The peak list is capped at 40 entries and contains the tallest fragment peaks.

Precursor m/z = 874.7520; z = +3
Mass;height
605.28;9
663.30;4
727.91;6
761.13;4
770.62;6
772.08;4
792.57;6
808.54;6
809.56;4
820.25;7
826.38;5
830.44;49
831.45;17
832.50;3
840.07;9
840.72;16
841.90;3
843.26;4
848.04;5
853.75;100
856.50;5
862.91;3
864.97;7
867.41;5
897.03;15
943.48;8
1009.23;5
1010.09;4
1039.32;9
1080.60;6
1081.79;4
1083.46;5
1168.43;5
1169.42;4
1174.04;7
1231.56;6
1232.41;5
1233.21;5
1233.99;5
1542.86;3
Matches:
1) [TMTpro]-NADFDGDEM[Oxidation]NLHLPQSLETR (confidence 0.90)
Mods: a TMTpro tag on the N-terminus and oxidation on M9; Formula: C104[13C]7H173N29[15N]2O40S; Monoisotopic mass: 2621.2352 Da; Intensity explained: 41%; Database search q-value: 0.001; Species: Mus musculus; Observed mass: 2621.234 Da; Termini: one end was not made by the enzyme
Peak identities: 605.28 = y5 or b3; 727.91 = y12^2; 792.57 = y13^2; 830.44 = y7; 831.45 = y7+i; 840.07 = b12^2; 867.41 = b5; 897.03 = b13^2; 943.48 = y8; 1039.32 = b7; 1080.60 = y9; 1081.79 = y9+i; 1168.43 = b8; 1169.42 = b8+i; 1174.04 = b18^2

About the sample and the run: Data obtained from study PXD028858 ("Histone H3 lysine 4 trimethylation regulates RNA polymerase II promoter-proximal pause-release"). Source species: Mus musculus. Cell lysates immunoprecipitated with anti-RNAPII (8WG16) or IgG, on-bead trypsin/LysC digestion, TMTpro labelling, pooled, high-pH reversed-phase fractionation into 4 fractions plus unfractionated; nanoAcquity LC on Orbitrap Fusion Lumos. Sample details: strain: E14 embryonic stem cells, DPY30-mAID; material: cells; extract: immunoprecipitate; mixed conditions: vehicle (DMSO) 0 h and auxin 8 h; anti-RNA polymerase II and IgG control pull-downs. Proteolytic enzyme: trypsin. The instrument in this experiment was Orbitrap Fusion Lumos; ions were fragmented by CID. Low-resolution MS/MS; allow 0.5 m/z on fragment masses.